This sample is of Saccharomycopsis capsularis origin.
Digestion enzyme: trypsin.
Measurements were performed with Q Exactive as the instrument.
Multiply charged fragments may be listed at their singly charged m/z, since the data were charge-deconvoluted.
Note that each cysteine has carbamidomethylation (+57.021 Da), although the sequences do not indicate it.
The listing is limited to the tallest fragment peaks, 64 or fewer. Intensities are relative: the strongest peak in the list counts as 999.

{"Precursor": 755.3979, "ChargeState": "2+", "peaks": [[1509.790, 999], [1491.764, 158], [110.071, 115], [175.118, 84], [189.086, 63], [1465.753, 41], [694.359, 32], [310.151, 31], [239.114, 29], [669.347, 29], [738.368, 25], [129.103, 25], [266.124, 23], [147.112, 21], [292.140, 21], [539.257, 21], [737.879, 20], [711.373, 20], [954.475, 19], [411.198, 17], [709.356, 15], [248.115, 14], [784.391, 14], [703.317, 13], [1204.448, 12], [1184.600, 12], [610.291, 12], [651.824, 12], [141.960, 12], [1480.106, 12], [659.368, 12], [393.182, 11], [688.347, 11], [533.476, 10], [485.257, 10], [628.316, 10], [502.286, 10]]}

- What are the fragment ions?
  imm H 110.07
y1 175.12
b3-H2O 292.14
b3 310.15
b4-H2O 393.18
b4 411.20
y4-NH3 485.26
y4 502.29
b5 539.26
b6 610.29
y12++ 669.35
y6 688.35
b7 709.36
y13-NH3++ 711.37
precursor 1509.79

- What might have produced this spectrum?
    ATHTQAVLGENGRR, probability 99%

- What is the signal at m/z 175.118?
  The signal at m/z 175.118 is annotated y1: the last residue (R), charge 1+.